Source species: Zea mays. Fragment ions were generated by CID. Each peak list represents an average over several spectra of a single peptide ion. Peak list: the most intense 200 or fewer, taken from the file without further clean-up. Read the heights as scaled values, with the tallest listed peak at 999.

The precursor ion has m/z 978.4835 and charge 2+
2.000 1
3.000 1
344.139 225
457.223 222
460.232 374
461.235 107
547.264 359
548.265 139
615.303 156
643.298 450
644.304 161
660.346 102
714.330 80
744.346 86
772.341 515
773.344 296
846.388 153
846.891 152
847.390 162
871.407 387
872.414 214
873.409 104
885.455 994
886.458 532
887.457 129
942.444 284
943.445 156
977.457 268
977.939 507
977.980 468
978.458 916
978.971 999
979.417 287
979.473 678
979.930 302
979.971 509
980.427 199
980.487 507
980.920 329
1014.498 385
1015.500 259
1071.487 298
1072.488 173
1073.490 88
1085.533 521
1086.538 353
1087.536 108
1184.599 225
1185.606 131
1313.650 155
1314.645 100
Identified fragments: 460.23 -> y4; 547.26 -> y5; 660.35 -> y6; 885.46 -> y8; 1014.50 -> y9; 1085.53 -> y10; 1184.60 -> y11; 1313.65 -> y12; 344.14 -> b3; 457.22 -> b4; 643.30 -> b5; 772.34 -> b6; 871.41 -> b7; 942.44 -> b8; 1071.49 -> b9; 615.30 -> a5; 744.35 -> a6; 978.46 -> prec(2+); 461.24 -> y4+i; 548.27 -> y5+i; 644.30 -> b5+i; 773.34 -> b6+i; 872.41 -> b7+i; 873.41 -> b7+2i; 886.46 -> y8+i; 887.46 -> y8+2i; 943.45 -> b8+i; 978.97 -> prec(2+)+i; 979.47 -> prec(2+)+2i; 979.97 -> prec(2+)+3i; 1015.50 -> y9+i; 1072.49 -> b9+i; 1073.49 -> b9+2i; 1086.54 -> y10+i; 1087.54 -> y10+2i; 1185.61 -> y11+i; 1314.65 -> y12+i
Top candidate: VEDLWEVAEPQLSPSEK
Probability correct: 99%
Modifications: none
Chemical formula: C87H134N20O31
Calculated mass: 1954.9524 Da
Bond coverage: 10 of 16
Stretches of unproven order: V1-D3, P10-Q11, P14-K17